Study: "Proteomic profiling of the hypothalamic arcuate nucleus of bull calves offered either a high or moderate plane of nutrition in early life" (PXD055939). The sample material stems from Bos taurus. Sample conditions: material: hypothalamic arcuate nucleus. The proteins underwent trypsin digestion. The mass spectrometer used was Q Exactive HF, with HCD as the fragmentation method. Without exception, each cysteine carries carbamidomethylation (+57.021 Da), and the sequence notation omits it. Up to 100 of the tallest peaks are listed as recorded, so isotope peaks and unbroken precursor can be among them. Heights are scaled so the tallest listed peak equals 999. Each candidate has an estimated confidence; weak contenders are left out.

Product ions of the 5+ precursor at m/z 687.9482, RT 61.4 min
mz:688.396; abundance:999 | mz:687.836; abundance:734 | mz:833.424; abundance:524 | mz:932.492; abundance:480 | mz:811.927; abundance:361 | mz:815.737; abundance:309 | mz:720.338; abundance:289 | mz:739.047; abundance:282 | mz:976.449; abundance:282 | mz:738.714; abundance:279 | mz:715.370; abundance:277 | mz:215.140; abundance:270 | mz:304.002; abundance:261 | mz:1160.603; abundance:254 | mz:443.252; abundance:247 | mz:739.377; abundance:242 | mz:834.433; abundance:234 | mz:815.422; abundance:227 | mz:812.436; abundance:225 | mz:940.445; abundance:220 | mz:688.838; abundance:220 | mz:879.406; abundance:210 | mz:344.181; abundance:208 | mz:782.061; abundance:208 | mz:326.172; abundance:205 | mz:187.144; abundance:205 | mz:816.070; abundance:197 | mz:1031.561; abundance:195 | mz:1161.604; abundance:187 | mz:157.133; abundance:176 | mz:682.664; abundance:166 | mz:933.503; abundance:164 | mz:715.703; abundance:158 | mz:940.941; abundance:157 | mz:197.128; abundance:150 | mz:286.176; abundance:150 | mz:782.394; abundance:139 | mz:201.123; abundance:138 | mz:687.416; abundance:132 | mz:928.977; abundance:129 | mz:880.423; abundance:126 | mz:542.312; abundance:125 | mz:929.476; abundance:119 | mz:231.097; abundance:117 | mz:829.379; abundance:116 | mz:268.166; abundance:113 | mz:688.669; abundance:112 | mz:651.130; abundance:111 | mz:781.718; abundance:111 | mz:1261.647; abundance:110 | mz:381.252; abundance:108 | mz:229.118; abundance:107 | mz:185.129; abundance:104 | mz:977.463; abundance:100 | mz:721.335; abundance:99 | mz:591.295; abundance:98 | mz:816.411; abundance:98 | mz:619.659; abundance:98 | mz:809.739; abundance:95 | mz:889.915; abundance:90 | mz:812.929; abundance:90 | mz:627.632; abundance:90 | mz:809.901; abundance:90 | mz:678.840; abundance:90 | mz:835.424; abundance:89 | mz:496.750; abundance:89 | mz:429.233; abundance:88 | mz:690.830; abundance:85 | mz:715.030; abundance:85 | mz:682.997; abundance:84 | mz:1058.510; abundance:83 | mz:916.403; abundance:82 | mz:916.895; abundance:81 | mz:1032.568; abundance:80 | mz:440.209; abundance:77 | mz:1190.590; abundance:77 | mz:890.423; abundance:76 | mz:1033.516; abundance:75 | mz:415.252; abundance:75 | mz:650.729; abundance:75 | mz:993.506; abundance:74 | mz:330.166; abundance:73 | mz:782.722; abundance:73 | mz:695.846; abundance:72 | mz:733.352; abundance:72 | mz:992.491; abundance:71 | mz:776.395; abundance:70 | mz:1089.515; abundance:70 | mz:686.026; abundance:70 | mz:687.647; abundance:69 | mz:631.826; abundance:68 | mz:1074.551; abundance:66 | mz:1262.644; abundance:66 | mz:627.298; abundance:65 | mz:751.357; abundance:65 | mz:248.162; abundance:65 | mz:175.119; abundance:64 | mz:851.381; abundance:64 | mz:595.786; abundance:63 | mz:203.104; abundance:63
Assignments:
| m/z | ion |
|---|---|
| 811.927 | y16^2+ |
| 739.047 | y22^3+ iso1 |
| 738.714 | y22^3+ |
| 739.377 | y22^3+ iso2 |
| 815.422 | y9 |
| 879.406 | b8 |
| 928.977 | y18^2+ |
| 929.476 | y18^2+ iso1 |
| 781.718 | y23^3+ |
| 619.659 | y18^3+ |
| 496.750 | b9^2+ |
| 690.830 | b13^2+ |
| 715.030 | y21^3+ |
| 1058.510 | y11 |
| 440.209 | b8^2+ |
| 733.352 | b7-18 |
| 992.491 | b9 |
| 686.026 | y20^3+ |
| 751.357 | b7 |
| 175.119 | y1 |
Putative IDs:
* APHWTSAQLTEASAQPHPPEIKDQGGAGEGLVR	0.90
Molecular formula: C149H231N45O49; Matched intensity: 18%; Cleavages seen: 12 of 32; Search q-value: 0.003; From protein: Microtubule-associated protein (MAP2, F1MEW3); Measured neutral mass: 3434.705 Da; Order taken from the database: A1-A7, A14-Q15, P16-H17, P18-K22, D23-Q24, G25-V32
Probably co-isolated: ITEVVLEEDVTK (2+), giving b2 215.140, y2 248.162, b3 344.181, b4 443.252, y5 591.295, y6 720.338, y7 833.424, y8 932.492, y9 1031.561, y10 1160.603, y11 1261.647